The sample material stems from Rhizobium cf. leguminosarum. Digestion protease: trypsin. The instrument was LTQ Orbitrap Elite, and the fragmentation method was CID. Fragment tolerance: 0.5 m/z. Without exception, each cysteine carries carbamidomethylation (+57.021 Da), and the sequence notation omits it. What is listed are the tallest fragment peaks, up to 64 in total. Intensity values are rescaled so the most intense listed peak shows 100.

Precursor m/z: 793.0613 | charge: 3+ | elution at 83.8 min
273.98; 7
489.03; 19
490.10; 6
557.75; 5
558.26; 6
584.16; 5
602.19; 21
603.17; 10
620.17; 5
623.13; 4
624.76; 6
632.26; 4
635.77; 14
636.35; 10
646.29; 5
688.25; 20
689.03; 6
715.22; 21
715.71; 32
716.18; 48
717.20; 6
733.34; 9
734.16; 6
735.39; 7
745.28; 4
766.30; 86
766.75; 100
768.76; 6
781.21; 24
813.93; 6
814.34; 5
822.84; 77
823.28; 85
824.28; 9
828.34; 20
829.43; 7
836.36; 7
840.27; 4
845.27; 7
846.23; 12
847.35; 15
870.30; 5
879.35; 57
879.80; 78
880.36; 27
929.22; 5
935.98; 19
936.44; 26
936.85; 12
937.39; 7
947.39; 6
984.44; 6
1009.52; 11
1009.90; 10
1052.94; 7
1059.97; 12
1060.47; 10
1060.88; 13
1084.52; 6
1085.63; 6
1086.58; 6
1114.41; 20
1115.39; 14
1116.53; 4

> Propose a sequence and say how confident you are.
EETFLLLTCRPDLTPSDDVR, probability 0.99

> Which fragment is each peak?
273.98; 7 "y2"
489.03; 19 "b4-H2O"
490.10; 6 "b4-H2O 13C"
557.75; 5 "y10^2"
558.26; 6 "unassigned"
584.16; 5 "unassigned"
602.19; 21 "b5-H2O"
603.17; 10 "b5-H2O 13C"
620.17; 5 "b5"
623.13; 4 "unassigned"
624.76; 6 "unassigned"
632.26; 4 "b10^2"
635.77; 14 "y11^2"
636.35; 10 "unassigned"
646.29; 5 "unassigned"
688.25; 20 "y6"
689.03; 6 "unassigned"
715.22; 21 "b6-H2O"
715.71; 32 "unassigned"
716.18; 48 "y12^2"
717.20; 6 "unassigned"
733.34; 9 "b6"
734.16; 6 "unassigned"
735.39; 7 "unassigned"
745.28; 4 "unassigned"
766.30; 86 "unassigned"
766.75; 100 "y13^2"
768.76; 6 "unassigned"
781.21; 24 "unassigned"
813.93; 6 "unassigned"
814.34; 5 "unassigned"
822.84; 77 "unassigned"
823.28; 85 "y14^2"
824.28; 9 "unassigned"
828.34; 20 "b7-H2O"
829.43; 7 "b7-H2O 13C"
836.36; 7 "unassigned"
840.27; 4 "unassigned"
845.27; 7 "b14^2"
846.23; 12 "b7"
847.35; 15 "unassigned"
870.30; 5 "unassigned"
879.35; 57 "unassigned"
879.80; 78 "y15^2"
880.36; 27 "unassigned"
929.22; 5 "unassigned"
935.98; 19 "unassigned"
936.44; 26 "y16^2"
936.85; 12 "unassigned"
937.39; 7 "unassigned"
947.39; 6 "b8"
984.44; 6 "unassigned"
1009.52; 11 "y17^2"
1009.90; 10 "unassigned"
1052.94; 7 "unassigned"
1059.97; 12 "y18^2"
1060.47; 10 "unassigned"
1060.88; 13 "unassigned"
1084.52; 6 "unassigned"
1085.63; 6 "unassigned"
1086.58; 6 "unassigned"
1114.41; 20 "y10"
1115.39; 14 "y10 13C"
1116.53; 4 "unassigned"

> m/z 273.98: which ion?
The ion observed at m/z 273.98 is y2. It represents the last 2 residues (VR), charge 1+.

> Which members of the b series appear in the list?
b5, b6, b7, b8, b10 and b14.

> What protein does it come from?
Nucleotidyltransferase family protein (EHI47_31765, A0A444HM05, Rhizobium leguminosarum), residues 7 to 26; number of other genes with the same peptide: 2.